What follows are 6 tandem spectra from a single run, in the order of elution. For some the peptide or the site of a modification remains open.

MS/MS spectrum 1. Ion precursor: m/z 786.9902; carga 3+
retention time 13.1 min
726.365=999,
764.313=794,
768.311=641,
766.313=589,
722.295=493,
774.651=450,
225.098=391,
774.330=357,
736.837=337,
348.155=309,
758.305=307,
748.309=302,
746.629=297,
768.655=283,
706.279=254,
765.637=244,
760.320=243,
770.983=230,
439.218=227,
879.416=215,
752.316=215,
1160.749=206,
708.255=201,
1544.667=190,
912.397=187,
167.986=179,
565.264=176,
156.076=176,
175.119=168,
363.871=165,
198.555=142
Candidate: no peptide assigned

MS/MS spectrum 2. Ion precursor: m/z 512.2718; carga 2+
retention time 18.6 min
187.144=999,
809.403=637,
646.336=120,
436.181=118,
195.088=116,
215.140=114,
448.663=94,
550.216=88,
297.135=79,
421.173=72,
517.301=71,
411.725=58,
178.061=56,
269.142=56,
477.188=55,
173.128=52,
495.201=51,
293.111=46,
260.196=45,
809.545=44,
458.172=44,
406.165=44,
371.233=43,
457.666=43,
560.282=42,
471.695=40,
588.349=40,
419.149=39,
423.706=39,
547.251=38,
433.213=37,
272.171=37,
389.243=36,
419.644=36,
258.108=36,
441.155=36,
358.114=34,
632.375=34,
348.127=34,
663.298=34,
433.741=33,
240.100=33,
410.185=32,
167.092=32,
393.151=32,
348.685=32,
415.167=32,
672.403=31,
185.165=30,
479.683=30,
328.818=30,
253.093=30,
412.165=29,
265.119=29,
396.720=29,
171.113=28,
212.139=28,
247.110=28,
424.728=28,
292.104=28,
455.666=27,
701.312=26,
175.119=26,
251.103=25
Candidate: TIYEQELK (leaning)
Assignments: 260.196 = y2 +LK, 389.243 = y3 +E, 517.301 = y4 +Q, 646.336 = y5 +E, 809.403 = y6 +Y, 215.140 = b2 +TI, 371.233 = y3-18, 187.144 = a2, 240.100 = int. EQ-18, 258.108 = int. EQ, 265.119 = int. YE-28, 293.111 = int. YE, 421.173 = int. YEQ, 550.216 = int. YEQE

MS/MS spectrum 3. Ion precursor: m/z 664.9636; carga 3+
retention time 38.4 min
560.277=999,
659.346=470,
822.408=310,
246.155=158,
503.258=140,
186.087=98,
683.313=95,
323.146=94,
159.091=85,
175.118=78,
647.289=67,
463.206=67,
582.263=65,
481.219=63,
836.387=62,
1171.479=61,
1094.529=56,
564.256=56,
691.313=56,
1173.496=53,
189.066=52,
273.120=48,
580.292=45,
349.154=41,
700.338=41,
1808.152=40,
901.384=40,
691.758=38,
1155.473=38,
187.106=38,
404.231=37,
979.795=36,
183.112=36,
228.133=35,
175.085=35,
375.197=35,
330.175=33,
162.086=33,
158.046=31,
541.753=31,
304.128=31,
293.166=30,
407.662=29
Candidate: unidentified

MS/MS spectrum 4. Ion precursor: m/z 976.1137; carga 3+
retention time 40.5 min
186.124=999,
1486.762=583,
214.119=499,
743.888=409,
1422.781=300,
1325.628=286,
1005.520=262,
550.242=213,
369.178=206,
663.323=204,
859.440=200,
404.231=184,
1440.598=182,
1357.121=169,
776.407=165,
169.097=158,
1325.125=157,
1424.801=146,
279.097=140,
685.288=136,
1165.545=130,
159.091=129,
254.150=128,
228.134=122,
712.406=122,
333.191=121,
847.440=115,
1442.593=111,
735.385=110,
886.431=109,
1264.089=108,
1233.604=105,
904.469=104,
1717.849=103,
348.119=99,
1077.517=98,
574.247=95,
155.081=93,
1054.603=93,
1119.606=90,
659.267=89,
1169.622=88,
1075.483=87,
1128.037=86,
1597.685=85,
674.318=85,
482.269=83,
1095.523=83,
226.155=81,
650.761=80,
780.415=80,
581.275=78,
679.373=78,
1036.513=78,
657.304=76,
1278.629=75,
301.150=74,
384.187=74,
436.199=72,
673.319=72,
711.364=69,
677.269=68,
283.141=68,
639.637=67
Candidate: unassigned

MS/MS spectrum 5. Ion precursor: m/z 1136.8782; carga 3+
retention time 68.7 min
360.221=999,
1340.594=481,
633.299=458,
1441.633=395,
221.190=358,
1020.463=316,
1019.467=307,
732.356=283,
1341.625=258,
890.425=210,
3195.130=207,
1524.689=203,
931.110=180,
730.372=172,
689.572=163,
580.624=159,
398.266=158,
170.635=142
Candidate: unidentified

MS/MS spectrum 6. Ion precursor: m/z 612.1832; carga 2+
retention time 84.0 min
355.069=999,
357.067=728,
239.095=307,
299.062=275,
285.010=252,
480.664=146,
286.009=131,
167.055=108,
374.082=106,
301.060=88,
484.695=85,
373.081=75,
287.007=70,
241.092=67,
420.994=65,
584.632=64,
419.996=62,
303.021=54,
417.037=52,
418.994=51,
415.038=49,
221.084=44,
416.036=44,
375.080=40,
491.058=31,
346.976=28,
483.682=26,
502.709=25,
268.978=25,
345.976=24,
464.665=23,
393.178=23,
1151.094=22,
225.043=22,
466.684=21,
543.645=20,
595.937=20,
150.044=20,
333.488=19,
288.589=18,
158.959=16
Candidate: no confident match

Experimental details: Biological source: Nicotiana benthamiana. The study asks how TOR kinase regulates the chloroplast ppGpp synthase RSH3. Proteomic runs in Nicotiana benthamiana leaves test proximity labelling of proteins by TurboID-LST8 against a TurboID-YFP control (with or without co-expressed RSH3-GFP, 30 min or 2 h biotin). They also map phosphosites on immunoprecipitated RSH3 N-terminal region-GFP after TOR inhibition with AZD-8055 or a mock control. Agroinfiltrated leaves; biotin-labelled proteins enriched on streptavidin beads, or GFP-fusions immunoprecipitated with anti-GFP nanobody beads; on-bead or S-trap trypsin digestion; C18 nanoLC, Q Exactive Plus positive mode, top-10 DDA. Sample details: material: leaf; treatment: biotin labelling; time: 2 h; extract: streptavidin enrichment of biotinylated proteins. The digesting enzyme was trypsin. MS/MS fragmentation: HCD.